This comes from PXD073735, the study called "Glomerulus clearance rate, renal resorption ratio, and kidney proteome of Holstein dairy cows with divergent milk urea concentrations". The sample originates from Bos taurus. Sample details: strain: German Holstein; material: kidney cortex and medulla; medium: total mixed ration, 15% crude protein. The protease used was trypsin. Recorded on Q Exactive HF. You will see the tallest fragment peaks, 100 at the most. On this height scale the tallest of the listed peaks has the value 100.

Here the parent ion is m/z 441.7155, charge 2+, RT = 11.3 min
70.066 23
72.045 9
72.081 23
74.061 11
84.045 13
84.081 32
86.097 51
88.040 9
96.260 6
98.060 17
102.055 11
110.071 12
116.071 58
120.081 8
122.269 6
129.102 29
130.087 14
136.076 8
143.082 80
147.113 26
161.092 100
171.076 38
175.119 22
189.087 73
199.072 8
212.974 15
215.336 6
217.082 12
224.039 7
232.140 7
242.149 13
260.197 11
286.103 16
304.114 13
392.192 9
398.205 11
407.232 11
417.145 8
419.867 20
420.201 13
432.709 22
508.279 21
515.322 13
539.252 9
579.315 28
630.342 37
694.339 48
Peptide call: STDATM(ox)IK
Assignment confidence: firm, 99%
Close rivals: none
Calculated mass: 881.4164 Da; Precursor mass error: +0.0 ppm; Share of listed intensity explained: 60%; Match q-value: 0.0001; Observed mass: 881.416 Da; Residues the ladder does not order: S1-T2
Peaks accounted for: 74.061 = immonium T; 84.081 = immonium K-NH3; 86.097 = immonium L/I; 88.040 = immonium D; 129.102 = y(1)-H2O; 130.087 = y(1)-NH3; 147.113 = y(1); 161.092 = a(2); 171.076 = b(2)-H2O; 189.087 = b(2); 199.072 = int. TD-H2O; 217.082 = int. TD; 260.197 = y(2); 286.103 = b(3)-H2O; 304.114 = b(3); 407.232 = y(3); 432.709 = p-H2O++; 508.279 = y(4); 515.322 = y(5)-CH4SO; 579.315 = y(5); 630.342 = y(6)-CH4SO; 694.339 = y(6)